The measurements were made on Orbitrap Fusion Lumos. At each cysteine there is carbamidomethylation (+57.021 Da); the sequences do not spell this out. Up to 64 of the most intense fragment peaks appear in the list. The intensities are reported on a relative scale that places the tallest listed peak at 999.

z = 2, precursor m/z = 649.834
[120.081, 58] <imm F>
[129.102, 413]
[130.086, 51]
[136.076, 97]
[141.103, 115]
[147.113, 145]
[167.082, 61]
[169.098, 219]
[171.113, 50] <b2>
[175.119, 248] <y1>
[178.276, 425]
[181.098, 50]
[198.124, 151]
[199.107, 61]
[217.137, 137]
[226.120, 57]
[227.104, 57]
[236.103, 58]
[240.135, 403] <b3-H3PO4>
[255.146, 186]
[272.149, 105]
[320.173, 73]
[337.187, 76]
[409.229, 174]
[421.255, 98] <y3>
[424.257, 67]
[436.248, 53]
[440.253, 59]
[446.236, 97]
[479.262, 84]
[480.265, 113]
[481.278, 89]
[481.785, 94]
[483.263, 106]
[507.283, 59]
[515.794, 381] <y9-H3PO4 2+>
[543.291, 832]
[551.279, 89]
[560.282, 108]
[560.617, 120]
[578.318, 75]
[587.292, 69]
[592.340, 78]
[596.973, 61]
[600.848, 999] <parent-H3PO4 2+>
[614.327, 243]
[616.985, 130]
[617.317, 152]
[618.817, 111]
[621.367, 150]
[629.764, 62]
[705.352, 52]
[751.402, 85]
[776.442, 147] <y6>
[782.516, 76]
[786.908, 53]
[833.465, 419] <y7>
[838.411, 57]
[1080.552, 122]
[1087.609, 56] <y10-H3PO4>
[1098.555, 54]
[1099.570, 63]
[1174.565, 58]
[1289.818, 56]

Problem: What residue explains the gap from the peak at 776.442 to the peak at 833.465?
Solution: The difference is 57.023, which corresponds to glycine (G), residue mass 57.021.

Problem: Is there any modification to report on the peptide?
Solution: Yes, the peptide carries phosphorylation on S3.

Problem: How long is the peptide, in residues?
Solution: Residues: 11.

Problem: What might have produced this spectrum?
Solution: IGS[+79.9663]KGNQIFVR, 99%

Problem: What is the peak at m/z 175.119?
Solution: m/z 175.119 = y1; the last residue (R), charge 1+.

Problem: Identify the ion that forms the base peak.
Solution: Ion parent-H3PO4 2+ is the peak at m/z 600.848: the whole peptide after loss of phosphoric acid.